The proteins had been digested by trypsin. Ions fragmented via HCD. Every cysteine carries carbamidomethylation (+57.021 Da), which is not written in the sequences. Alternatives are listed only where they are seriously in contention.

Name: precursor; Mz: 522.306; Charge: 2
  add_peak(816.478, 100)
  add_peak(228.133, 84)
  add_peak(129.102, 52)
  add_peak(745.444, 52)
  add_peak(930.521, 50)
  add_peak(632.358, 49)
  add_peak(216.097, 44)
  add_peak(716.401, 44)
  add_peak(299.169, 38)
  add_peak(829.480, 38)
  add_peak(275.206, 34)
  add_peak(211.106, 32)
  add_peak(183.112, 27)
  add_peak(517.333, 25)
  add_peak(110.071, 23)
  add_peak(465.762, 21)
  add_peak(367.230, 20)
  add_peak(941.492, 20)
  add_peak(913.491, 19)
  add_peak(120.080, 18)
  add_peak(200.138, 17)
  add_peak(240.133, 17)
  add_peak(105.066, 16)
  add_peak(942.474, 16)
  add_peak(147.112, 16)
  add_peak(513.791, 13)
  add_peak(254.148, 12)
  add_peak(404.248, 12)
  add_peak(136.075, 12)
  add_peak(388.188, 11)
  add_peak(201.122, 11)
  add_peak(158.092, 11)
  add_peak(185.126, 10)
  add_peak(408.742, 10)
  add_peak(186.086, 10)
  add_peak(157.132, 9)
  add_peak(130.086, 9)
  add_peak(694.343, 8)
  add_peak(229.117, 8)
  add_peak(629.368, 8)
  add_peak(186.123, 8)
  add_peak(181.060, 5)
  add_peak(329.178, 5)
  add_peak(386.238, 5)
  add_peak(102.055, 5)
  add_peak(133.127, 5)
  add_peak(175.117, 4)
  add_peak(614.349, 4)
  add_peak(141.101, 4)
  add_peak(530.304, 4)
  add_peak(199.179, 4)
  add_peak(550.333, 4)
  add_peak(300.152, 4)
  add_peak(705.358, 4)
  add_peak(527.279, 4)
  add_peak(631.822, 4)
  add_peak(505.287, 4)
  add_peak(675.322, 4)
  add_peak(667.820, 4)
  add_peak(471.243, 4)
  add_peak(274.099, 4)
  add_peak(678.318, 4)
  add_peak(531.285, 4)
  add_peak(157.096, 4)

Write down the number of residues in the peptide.
Peptide length = 9 residues.

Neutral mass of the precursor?
1042.597 Da; that is (m/z − 1.00728) times 2.

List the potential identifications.
LNALDLEKK
Confidence: confident

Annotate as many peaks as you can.
y7 at 816.478, b2 at 228.133, y1-H2O at 129.102, y6 at 745.444, y8 at 930.521, y5 at 632.358, b3 at 299.169, y2 at 275.206, b2-NH3 at 211.106, y4 at 517.333, y8^2 at 465.762, y8-NH3 at 913.491, a2 at 200.138, y1 at 147.112, prec-NH3^2 at 513.791, y3 at 404.248, LD-CO internal at 201.122, NA-CO internal at 158.092, AL internal at 185.126, y7^2 at 408.742, NA internal at 186.086, AL-CO internal at 157.132, y1-NH3 at 130.086, LD internal at 229.117, y3-H2O at 386.238, immonium E at 102.055, y5-H2O at 614.349, ALD internal at 300.152, b5 at 527.279, LDLE internal at 471.243

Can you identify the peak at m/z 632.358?
The ion at m/z 632.358 is y5, corresponding to the last 5 residues (DLEKK), charge 1+.